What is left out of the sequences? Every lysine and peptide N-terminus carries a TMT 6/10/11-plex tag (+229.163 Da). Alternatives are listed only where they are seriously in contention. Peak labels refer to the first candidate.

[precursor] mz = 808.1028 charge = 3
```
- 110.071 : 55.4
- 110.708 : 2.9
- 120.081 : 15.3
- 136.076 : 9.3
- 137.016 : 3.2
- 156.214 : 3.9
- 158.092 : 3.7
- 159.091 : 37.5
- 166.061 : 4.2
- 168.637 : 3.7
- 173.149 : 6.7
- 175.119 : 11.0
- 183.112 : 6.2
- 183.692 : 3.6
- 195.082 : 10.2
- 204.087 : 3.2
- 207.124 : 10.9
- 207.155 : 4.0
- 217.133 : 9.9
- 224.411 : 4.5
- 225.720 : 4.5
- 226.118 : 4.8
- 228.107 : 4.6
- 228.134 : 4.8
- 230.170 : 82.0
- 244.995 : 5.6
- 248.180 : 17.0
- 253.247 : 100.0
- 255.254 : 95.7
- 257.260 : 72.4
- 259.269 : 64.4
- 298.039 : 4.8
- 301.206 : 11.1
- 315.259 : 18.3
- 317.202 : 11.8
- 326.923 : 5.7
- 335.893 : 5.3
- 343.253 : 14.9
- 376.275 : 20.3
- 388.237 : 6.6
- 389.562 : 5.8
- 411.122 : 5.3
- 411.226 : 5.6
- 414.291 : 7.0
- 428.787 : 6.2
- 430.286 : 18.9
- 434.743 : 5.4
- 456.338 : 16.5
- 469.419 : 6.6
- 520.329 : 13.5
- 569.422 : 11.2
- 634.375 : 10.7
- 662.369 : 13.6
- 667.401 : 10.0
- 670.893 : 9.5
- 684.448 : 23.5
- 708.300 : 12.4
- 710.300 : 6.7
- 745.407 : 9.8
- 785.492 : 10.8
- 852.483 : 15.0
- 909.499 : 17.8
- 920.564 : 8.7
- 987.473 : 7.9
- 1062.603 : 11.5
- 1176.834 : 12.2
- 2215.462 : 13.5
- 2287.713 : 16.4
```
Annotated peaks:
  376.28 y1 +K
  520.33 y3 +SG
  667.40 y4 +F
  852.48 y7 +GGA
  909.50 y8 +G
  343.25 b1 +I
  456.34 b2 +I
  569.42 b3 +I
  684.45 b4 +D
  785.49 b5 +T
  1062.60 b8 +YGG
  315.26 a1
  110.07 imm H
  120.08 imm F
  136.08 imm Y
  159.09 imm W
  230.17 whole tag
Ranked matches: {"IIIDTYGGWGAHGGGAFSGK": "99%"}
Formula: C106[13C]8H170N26[15N]2O30; Theoretical neutral mass: 2421.2847 Da; Mass error: +0.8 ppm; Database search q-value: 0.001

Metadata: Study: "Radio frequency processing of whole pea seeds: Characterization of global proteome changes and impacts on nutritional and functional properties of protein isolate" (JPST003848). Species of origin: Lathyrus oleraceus subsp. oleraceus. Recorded for this sample: material: seed protein isolate. Proteolytic enzyme: trypsin. Spectra were acquired on Q Exactive.